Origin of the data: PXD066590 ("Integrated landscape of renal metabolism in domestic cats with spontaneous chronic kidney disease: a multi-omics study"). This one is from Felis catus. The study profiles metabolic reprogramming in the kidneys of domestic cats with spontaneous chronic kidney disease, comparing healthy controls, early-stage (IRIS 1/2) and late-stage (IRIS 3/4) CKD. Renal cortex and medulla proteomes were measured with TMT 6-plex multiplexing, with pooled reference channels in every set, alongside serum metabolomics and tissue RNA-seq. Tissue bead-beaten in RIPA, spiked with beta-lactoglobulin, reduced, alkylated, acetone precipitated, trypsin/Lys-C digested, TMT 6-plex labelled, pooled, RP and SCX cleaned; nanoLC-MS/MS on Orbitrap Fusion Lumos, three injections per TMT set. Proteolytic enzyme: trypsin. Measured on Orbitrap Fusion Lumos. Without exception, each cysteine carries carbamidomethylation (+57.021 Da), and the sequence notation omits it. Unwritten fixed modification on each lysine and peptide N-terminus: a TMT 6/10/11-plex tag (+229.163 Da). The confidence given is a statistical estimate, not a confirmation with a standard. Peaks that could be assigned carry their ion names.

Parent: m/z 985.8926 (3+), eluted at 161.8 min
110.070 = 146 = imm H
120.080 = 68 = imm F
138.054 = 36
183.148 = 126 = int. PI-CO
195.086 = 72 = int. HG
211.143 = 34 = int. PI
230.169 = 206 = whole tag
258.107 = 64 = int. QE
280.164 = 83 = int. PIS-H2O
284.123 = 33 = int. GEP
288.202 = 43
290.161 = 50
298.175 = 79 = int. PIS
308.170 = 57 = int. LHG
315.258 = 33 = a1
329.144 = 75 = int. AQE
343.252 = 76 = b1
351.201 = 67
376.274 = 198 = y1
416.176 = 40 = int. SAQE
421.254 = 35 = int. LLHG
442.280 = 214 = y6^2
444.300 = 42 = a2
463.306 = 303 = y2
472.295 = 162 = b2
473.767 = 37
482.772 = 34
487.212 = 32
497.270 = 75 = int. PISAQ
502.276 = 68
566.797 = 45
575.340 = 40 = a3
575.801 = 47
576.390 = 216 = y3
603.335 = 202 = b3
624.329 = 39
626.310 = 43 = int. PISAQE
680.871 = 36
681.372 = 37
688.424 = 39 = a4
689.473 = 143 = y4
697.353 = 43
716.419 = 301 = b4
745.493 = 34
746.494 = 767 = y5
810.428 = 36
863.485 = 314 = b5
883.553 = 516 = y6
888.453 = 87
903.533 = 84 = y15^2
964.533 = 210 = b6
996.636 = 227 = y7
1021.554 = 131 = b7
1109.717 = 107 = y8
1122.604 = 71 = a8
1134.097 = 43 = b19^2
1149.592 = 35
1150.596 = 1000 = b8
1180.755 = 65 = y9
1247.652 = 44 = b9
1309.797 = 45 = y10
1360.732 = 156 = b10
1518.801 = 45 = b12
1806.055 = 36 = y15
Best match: LEMLFTGEPISAQEALLHGLLSK - 99%
Elemental formula: C129[13C]8H225N29[15N]2O38S
Error: +0.1 ppm
Cleavages seen: 21 of 22
Peptide ends: one end was not made by the enzyme
Order taken from the database: S11-A12